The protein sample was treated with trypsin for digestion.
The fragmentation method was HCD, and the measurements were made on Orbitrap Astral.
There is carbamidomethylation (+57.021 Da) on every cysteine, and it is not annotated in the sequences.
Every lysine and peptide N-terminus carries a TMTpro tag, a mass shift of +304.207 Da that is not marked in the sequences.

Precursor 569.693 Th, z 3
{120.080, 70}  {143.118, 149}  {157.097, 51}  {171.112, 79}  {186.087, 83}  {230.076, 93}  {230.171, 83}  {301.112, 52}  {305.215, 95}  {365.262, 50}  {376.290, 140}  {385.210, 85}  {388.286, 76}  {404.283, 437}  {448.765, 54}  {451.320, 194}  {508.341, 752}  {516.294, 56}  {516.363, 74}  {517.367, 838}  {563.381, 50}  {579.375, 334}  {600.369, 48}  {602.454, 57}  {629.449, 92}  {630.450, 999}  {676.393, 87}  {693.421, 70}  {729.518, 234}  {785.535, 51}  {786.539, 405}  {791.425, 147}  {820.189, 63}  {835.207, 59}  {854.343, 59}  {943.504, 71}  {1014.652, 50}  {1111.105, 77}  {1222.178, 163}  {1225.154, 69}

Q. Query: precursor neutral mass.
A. Result 1706.057 Da; calc: (m/z − 1.00728) × 3.

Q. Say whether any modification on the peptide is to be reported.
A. Nope.

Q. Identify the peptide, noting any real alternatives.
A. VIIVGLDNAGK
Certainty: almost certain, 99%

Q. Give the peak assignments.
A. b3 at 630.450 | b2 at 517.367 | y2 at 508.341 | b1 at 404.283 | b5 at 786.539 | y3 at 579.375 | b4 at 729.518 | y1 at 451.320 | internal GL-CO at 143.118 | y5-NH3 at 791.425 | a1 at 376.290 | intact tag at 305.215 | internal DN at 230.076 | y4-NH3 at 676.393 | internal VGLD at 385.210 | internal NA at 186.087 | internal GL at 171.112 | y4 at 693.421 | a3 at 602.454 | internal DNA at 301.112 | internal VG at 157.097 | b7 at 1014.652

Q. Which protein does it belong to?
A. ADP-ribosylation factor-like protein 5A (ARL5A, Q9Y689), residues 19 to 29 (not unique: other genes encoding it, 1).

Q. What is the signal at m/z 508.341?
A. At m/z 508.341: y2, corresponding to the last 2 residues (GK), charge 1+.